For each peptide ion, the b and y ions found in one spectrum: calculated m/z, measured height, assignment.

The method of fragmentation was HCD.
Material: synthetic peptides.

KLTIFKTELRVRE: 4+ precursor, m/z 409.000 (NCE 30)
```
1. 148.060=60 y1
2. 242.186=40 b2
3. 336.711=490 y5^2+
4. 343.234=60 b3
5. 344.205=20 y8^3+
6. 393.228=110 y9^3+
7. 401.233=110 y6^2+
8. 403.230=30 y3
9. 430.922=100 y10^3+
10. 451.756=999 y7^2+
11. 456.318=50 b4
12. 464.605=190 y11^3+
13. 502.300=230 y12^3+
14. 515.804=779 y8^2+
15. 589.338=879 y9^2+
16. 603.386=20 b5
17. 645.880=350 y10^2+
18. 696.404=280 y11^2+
```

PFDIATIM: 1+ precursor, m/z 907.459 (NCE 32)
```
1. 245.128=100 b2
2. 263.142=20 y2
3. 360.155=999 b3
4. 473.239=250 b4
5. 544.277=170 b5
6. 645.324=90 b6
7. 758.408=30 b7
```

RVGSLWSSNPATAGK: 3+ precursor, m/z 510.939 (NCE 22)
```
1. 147.113=20 y1
2. 204.134=40 y2
3. 272.658=270 y6^2+
4. 275.171=40 y3
5. 329.680=80 y7^2+
6. 350.200=340 b6^2+
7. 373.196=60 y8^2+
8. 376.219=70 y4
9. 393.716=180 b7^2+
10. 400.230=80 b4
11. 416.712=100 y9^2+
12. 437.233=20 b8^2+
13. 447.256=50 y5
14. 494.254=50 b9^2+
15. 509.751=110 y10^2+
16. 513.314=999 b5
17. 542.780=10 b10^2+
18. 544.309=999 y6
19. 578.299=10 b11^2+
20. 628.823=10 b12^2+
21. 658.352=320 y7
22. 664.341=10 b13^2+
23. 687.854=20 y14^2+
24. 699.394=420 b6
25. 745.384=290 y8
26. 786.426=170 b7
27. 832.416=400 y9
28. 873.458=90 b8
29. 987.501=100 b9
30. 1018.495=20 y10
```

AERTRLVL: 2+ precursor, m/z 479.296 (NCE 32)
```
1. 132.102=749 y1
2. 201.087=250 b2
3. 231.170=250 y2
4. 307.672=687 b5^2+
5. 357.188=125 b3
6. 364.214=250 b6^2+
7. 379.256=999 y6^2+
8. 413.748=375 b7^2+
9. 443.777=62 y7^2+
10. 500.355=125 y4
11. 601.403=562 y5
```

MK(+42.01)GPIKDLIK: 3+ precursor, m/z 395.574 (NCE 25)
```
1. 147.113=220 y1
2. 260.197=60 y2
3. 302.153=160 b2
4. 308.705=50 y5^2+
5. 359.175=80 b3
6. 373.281=70 y3
7. 406.720=90 b7^2+
8. 413.773=60 y7^2+
9. 442.284=649 y8^2+
10. 456.228=20 b4
11. 463.262=90 b8^2+
12. 488.308=240 y4
13. 527.337=999 y9^2+
14. 569.312=80 b5
15. 616.403=180 y5
16. 729.487=30 y6
17. 812.433=30 b7
18. 826.540=40 y7
19. 883.561=20 y8
20. 925.518=100 b8
```

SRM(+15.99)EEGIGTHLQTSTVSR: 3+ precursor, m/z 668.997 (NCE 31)
```
1. 175.119=148 y1
2. 462.267=74 y4
3. 514.778=333 y9^2+
4. 557.751=518 b10^2+
5. 593.812=111 y11^2+
6. 614.293=222 b11^2+
7. 649.261=37 b5
8. 650.347=555 y6
9. 678.322=222 b12^2+
10. 706.282=74 b6
11. 743.386=74 y14^2+
12. 778.405=999 y7
13. 819.367=74 b7
14. 876.388=111 b8
15. 891.489=666 y8
16. 977.436=296 b9
17. 1028.548=111 y9
18. 1114.495=37 b10
```

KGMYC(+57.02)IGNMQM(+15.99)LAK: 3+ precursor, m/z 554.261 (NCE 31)
```
1. 147.113=320 y1
2. 186.124=20 b2
3. 218.150=180 y2
4. 317.164=70 b3
5. 320.633=120 b5^2+
6. 331.234=110 y3
7. 369.188=80 y6^2+
8. 426.209=30 y7^2+
9. 478.269=300 y4
10. 480.228=350 b4
11. 528.227=40 b9^2+
12. 591.277=30 y10^2+
13. 606.328=330 y5
14. 640.258=999 b5
15. 737.368=290 y6
16. 753.342=230 b6
17. 810.364=200 b7
18. 851.411=210 y7
19. 908.433=400 y8
20. 924.407=180 b8
```